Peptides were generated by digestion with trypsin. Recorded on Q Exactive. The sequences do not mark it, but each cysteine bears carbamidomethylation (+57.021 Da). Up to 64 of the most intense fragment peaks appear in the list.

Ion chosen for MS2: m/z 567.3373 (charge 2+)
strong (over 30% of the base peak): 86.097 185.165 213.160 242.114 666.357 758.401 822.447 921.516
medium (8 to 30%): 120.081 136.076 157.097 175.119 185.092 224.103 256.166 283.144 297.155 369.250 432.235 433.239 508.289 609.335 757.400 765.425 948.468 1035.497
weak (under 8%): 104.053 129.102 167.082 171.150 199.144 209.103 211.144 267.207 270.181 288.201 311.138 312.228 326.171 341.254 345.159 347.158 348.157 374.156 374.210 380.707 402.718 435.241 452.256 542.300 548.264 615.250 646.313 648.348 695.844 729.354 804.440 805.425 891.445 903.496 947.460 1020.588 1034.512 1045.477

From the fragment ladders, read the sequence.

The neutral mass calculated from the precursor m/z 567.3373 and charge 2+ is 1132.660 Da.

y fragments, read from the C-terminus, starting with one water and one proton (19.018):
y1 175.119: +156.101 = R
y2 288.201: +113.082 = L/I
y4 508.289: +220.088 = possibly G + Y
y5 609.335: +101.046 = T
y6 666.357: +57.022 = G
y7 765.425: +99.068 = V
y8 822.447: +57.022 = G
y9 921.516: +99.069 = V
y10 1020.588: +99.072 = V
From the last y ion to the whole peptide (MH+): 113.08 = L/I

The b series is read from the N-terminus and starts from a proton (1.007):
b2 213.160: +212.153 = possibly L/I + V
b3 312.228: +99.068 = V
b4 369.250: +57.022 = G

That gives LVVGVGT{220.088}LR; these steps do not settle the rest. Mass does not tell L from I, so L stands for either.

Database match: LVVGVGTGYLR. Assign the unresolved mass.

220.088 Da is GY, whose residues add up to 220.085.
Peptide mass: 1132.660 Da (calculated).

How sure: 0.99
Peaks accounted for: imm(L/I) 86.10, internal VG-CO 129.10, imm(Y) 136.08, internal VG 157.10, internal VV-CO 171.15, y1 175.12, a2 185.17, internal VV 199.14, b2 213.16, internal VVG 256.17, y2 288.20, b3 312.23, a4 341.25, b4 369.25, y7-H2O(2+) 374.21, y8-H2O(2+) 402.72, y9-H2O(2+) 452.26, y4 508.29, y5 609.34, y6-H2O 648.35, y6 666.36, y7 765.43, y8-H2O 804.44, y8-NH3 805.43, y8 822.45, y9 921.52, y10 1020.59